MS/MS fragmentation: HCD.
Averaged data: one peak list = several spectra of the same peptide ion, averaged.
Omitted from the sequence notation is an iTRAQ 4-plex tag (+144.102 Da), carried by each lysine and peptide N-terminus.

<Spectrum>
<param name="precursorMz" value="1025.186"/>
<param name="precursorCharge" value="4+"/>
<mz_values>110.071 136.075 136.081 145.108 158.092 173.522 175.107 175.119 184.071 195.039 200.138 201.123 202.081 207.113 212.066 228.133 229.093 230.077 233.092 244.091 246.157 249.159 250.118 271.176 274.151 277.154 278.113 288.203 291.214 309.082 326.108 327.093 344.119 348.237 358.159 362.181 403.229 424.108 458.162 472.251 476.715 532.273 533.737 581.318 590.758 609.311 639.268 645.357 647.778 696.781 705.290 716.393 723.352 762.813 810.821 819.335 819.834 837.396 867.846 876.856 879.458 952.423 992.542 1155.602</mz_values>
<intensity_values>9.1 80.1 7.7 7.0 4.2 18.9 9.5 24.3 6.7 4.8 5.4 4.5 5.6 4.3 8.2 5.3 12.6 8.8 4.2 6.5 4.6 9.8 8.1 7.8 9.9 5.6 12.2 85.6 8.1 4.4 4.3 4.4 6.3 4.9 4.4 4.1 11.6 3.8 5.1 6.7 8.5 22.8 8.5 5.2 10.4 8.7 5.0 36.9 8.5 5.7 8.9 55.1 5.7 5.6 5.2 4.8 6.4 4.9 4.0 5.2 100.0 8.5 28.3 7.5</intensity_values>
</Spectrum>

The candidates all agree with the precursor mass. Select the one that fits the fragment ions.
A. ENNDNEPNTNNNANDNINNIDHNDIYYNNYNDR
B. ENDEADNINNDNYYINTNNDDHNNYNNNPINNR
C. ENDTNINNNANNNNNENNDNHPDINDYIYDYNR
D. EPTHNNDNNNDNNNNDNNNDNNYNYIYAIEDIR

Which one? D, EPTHNNDNNNDNNNNDNNNDNNYNYIYAIEDIR. Matched b and y ions stand at 2 for A, 2 for B, 2 for C and 22 for D.

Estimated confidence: 99%
Explained peaks:
y1 175.119
y2 288.203
y3 403.229
y4 532.273
y5 645.357
y6 716.393
y7 879.458
y8 992.542
y9 1155.602
b1 274.151
b3 472.251
b4 609.311
b5 723.352
b5++ 362.181
b6 837.396
b7 952.423
b7++ 476.715
b8++ 533.737
b9++ 590.758
b10++ 647.778
b11++ 705.290
b13++ 819.335
y1-NH3 158.092
y2-NH3 271.176
b10-NH3++ 639.268
b11-NH3++ 696.781
b13-NH3++ 810.821
b14-NH3++ 867.846
a1 246.157
a4 581.318
ND-CO internal 202.081
NN internal 229.093
ND internal 230.077
YI-CO internal 249.159
NY-CO internal 250.118
YI internal 277.154
NY internal 278.113
NND internal 344.119
IED internal 358.159
NNDN internal 458.162
Imm-H 110.071
Imm-Y 136.075
cleaved tag 145.108
b13++ M+1 819.834